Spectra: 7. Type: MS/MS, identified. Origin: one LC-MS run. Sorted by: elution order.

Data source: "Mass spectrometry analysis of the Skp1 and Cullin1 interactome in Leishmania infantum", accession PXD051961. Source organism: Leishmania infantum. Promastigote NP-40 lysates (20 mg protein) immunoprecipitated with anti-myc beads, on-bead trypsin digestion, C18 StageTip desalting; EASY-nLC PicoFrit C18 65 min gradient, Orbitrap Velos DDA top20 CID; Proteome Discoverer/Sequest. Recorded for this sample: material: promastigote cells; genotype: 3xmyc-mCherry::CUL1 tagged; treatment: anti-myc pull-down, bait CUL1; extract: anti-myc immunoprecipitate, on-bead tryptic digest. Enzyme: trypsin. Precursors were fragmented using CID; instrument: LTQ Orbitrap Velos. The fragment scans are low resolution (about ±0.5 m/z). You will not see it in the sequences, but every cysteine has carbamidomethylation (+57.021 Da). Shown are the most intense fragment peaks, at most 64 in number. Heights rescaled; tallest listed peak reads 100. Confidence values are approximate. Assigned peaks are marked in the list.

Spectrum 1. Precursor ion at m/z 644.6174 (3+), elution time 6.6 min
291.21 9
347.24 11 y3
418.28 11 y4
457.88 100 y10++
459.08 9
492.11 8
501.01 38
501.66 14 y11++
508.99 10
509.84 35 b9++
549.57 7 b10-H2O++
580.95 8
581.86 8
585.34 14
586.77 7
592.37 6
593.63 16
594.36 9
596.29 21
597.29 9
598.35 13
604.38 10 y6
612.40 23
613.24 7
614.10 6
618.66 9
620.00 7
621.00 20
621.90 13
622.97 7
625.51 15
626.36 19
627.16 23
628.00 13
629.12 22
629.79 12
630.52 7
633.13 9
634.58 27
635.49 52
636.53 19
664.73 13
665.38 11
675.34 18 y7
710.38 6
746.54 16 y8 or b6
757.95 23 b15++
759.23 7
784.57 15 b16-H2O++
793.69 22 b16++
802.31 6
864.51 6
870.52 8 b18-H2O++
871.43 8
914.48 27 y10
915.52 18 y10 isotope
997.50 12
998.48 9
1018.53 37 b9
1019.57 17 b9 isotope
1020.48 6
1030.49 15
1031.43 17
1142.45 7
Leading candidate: ETRDEDNASPAAADAAGDR
ID confidence: 90%
Calculated monoisotopic mass: 1930.8253 Da | Organism: Leishmania infantum

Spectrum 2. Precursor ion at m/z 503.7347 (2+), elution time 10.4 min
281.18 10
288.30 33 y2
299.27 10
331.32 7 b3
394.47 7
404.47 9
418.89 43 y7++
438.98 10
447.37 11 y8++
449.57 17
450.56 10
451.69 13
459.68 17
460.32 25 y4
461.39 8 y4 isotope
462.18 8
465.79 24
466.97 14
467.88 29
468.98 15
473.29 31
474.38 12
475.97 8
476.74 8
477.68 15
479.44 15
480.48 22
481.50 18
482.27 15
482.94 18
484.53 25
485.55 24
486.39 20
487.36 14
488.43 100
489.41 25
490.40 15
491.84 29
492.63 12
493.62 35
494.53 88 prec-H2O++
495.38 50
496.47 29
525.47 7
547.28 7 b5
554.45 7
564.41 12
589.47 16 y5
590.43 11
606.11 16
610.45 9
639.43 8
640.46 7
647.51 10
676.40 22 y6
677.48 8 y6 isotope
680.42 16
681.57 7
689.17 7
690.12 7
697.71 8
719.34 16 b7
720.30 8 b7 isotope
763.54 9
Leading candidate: LGCSEGDLR
ID confidence: 99%
Calculated monoisotopic mass: 1005.4549 Da | Organism: Leishmania infantum

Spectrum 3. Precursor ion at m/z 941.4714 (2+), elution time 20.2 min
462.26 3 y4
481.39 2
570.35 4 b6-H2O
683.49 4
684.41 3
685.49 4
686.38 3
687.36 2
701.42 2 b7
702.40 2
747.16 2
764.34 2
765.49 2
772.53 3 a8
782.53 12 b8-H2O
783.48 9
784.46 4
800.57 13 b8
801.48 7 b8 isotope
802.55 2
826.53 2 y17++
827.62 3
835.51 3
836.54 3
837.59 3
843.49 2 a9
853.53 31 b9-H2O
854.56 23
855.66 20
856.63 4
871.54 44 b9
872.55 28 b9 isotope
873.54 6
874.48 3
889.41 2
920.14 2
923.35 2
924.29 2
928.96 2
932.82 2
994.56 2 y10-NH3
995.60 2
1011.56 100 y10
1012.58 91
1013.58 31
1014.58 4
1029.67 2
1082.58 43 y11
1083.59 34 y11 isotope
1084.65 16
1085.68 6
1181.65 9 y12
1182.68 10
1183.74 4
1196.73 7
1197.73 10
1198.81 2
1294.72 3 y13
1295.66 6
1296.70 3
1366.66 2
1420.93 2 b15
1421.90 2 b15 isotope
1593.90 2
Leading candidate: TEASQALVAPPANAVGDDR
ID confidence: 90%
Calculated monoisotopic mass: 1880.9228 Da

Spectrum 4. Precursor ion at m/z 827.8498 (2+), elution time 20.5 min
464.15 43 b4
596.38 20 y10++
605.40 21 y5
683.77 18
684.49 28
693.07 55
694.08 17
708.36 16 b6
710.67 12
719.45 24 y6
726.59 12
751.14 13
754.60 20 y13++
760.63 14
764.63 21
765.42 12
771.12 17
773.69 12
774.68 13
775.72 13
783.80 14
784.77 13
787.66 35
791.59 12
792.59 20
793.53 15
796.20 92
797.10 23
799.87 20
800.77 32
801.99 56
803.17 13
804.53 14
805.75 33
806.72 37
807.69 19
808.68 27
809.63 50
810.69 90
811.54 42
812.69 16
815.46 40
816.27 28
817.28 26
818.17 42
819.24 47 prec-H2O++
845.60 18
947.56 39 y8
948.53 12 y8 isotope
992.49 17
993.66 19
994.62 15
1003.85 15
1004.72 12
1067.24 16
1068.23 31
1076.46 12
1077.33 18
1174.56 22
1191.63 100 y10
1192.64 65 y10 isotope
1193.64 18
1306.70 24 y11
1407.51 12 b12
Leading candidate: M[Oxidation]SNDPFNNNGNWTK
ID confidence: 99%
Calculated monoisotopic mass: 1653.6842 Da | Organism: Leishmania infantum

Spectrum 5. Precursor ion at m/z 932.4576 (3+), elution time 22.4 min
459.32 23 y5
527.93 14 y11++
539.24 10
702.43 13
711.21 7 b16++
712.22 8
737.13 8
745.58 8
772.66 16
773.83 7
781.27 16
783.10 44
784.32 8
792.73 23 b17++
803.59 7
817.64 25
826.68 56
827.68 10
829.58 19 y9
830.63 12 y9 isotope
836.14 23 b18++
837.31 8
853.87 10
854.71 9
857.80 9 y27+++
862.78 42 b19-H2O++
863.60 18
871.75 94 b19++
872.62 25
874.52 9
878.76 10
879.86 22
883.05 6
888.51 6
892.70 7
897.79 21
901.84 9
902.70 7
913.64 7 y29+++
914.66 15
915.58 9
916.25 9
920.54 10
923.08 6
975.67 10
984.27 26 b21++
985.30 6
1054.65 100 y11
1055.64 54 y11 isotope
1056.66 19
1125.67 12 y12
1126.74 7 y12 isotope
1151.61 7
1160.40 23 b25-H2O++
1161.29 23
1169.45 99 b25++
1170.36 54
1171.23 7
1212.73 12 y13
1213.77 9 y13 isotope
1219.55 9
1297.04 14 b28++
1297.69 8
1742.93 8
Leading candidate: GAPSPSSASHSALQAAYSAPQPSSVPSAGK
ID confidence: 90%
Calculated monoisotopic mass: 2794.3522 Da | Organism: Leishmania infantum

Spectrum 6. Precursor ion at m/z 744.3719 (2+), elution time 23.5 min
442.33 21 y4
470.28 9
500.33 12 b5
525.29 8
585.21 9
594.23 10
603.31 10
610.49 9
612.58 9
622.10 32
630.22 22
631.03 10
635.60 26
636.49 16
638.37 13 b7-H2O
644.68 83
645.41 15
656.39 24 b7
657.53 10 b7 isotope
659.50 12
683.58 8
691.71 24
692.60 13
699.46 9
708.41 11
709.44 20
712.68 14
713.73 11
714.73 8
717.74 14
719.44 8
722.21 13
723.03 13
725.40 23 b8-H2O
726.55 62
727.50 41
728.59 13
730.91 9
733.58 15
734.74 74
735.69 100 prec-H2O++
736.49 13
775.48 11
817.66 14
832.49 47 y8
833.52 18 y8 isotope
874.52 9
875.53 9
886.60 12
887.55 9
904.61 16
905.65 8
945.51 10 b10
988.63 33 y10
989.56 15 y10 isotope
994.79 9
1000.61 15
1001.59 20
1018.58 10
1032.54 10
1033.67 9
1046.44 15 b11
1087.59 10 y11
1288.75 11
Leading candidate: GDDIVGVSDSTPLGR
ID confidence: 90%
Calculated monoisotopic mass: 1486.7264 Da

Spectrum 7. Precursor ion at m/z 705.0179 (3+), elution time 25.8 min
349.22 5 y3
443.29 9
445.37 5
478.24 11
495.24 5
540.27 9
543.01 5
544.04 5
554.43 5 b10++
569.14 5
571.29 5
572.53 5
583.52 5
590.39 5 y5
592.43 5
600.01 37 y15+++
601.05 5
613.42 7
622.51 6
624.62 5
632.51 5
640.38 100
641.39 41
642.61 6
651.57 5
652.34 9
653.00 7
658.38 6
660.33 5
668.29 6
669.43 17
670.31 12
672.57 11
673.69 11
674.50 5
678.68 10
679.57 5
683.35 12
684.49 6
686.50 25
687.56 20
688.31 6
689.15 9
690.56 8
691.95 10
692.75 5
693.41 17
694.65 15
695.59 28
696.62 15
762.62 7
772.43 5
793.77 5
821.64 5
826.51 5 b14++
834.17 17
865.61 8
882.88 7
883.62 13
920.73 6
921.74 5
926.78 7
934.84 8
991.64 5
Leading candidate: SLDHAELVLECQQQLSSR
ID confidence: 90%
Calculated monoisotopic mass: 2112.0270 Da | Organism: Leishmania infantum